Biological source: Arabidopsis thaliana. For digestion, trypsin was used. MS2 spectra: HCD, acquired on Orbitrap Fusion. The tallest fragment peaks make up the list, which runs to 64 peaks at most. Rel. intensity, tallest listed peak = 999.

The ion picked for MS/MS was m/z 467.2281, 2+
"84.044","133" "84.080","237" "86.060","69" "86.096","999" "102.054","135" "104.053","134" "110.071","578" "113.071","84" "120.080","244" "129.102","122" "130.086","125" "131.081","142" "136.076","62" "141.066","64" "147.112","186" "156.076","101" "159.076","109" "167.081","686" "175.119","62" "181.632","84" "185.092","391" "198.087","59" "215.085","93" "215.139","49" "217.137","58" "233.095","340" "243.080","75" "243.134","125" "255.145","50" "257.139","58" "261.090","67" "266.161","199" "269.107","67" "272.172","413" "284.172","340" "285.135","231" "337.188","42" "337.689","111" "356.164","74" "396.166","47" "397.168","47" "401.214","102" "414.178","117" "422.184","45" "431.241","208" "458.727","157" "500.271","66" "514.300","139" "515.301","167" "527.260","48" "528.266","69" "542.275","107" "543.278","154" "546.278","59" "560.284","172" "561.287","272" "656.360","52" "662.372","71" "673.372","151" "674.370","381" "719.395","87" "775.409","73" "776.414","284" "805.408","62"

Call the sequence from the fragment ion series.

The 2+ precursor ion, m/z 467.2281, has neutral mass 932.442 Da.

y series (read from the C-terminus; start 19.018, water plus a proton):
y1 147.112: +128.094 = K
y2 284.172: +137.060 = H
y3 431.241: +147.069 = F
y4 560.284: +129.043 = E
y5 673.372: +113.088 = L/I
Final y -> MH+: 260.08 = a gap that fits E + M (order open)

So far the sequence reads (260.08 Da)LEFHK, with masses in place of the unread parts. L is written for L/I.

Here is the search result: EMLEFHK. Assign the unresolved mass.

The gap of 260.08 is EM, calculated 260.083.
Whole peptide: calculated 932.443 Da, measured 932.442.

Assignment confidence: good, 95%
Peak labels:
* 147.112 = y1
* 284.172 = y2
* 431.241 = y3
* 560.284 = y4
* 673.372 = y5
* 337.188 = y5++
* 261.090 = b2
* 129.102 = y1-H2O
* 130.086 = y1-NH3
* 266.161 = y2-H2O
* 542.275 = y4-H2O
* 243.080 = b2-H2O
* 356.164 = b3-H2O
* 102.054 = a1
* 233.095 = a2
* 396.166 = int EFH-H2O
* 414.178 = int EFH
* 527.260 = int LEFH
* 84.044 = Imm-E-H2O
* 84.080 = Imm-K-NH3
* 86.096 = Imm-L/I
* 104.053 = Imm-M
* 110.071 = Imm-H
* 120.080 = Imm-F